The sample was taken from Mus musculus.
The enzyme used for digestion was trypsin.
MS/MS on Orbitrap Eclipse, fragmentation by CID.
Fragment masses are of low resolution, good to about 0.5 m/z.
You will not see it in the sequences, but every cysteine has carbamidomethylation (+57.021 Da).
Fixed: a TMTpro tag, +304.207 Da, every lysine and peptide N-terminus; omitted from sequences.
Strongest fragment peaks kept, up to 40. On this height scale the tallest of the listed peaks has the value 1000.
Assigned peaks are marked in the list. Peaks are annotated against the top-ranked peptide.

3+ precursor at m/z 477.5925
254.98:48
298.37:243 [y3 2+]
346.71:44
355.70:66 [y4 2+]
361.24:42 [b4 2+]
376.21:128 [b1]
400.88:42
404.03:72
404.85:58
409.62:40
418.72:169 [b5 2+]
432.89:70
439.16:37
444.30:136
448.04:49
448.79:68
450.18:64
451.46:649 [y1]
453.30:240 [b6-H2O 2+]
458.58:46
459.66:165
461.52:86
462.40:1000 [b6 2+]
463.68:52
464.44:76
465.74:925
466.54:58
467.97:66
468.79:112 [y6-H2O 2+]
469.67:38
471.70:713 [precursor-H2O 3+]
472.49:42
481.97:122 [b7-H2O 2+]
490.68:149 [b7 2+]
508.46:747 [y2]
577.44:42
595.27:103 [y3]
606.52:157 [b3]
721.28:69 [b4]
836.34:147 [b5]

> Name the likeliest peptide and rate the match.
ATEDDSGK
ID confidence: almost certain

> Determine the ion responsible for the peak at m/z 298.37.
Ion y3 2+ is the peak at m/z 298.37: the last 3 residues (SGK), charge 2+.

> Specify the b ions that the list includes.
b1, b3, b4, b5, b6 and b7.

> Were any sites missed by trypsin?
No site was missed.

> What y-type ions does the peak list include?
y1, y2, y3 and y4.